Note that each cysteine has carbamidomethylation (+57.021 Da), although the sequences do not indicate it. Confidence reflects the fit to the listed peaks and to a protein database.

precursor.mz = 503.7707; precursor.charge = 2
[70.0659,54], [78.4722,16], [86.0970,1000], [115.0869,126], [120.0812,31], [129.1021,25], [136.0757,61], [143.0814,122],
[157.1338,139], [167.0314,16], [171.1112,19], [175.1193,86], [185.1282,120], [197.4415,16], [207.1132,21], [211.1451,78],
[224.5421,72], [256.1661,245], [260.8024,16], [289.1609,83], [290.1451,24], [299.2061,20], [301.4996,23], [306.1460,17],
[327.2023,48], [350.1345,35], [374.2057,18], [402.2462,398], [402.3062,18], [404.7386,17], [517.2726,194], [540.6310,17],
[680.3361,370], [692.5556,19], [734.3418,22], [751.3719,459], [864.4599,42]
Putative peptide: AAIAYDIGGR (very high, 99%)
Molecular formula: C44H71N13O14
Calculated monoisotopic mass: 1005.5243 Da
Precursor error: +2.5 ppm
Matched intensity: 88%
From protein: BMP family ABC transporter substrate-binding protein (OGH68_22815, A0ABY6IAH3)
Stretches of unproven order: none
Identified fragments: imm(L/I) 86.0970, y7 751.3719, y4 402.2462, y6 680.3361, b3 256.1661, y5 517.2726, int AI-CO 157.1338, a2 115.0869, b2 143.0814, int AI 185.1282, y1 175.1193, y3 289.1609, imm(Y) 136.0757, b4 327.2023, y8 864.4599, int AYD 350.1345, y7-NH3 734.3418, a4 299.2061, int IG 171.1112

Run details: The sample originates from Streptomyces peucetius subsp. caesius. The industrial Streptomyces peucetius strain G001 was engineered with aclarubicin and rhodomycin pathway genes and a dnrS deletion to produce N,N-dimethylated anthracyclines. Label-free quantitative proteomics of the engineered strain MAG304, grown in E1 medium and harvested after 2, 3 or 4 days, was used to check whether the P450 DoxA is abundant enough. Enzyme used for proteolysis: trypsin. The peptide ions were fragmented by HCD; the mass spectrometer was Q Exactive HF.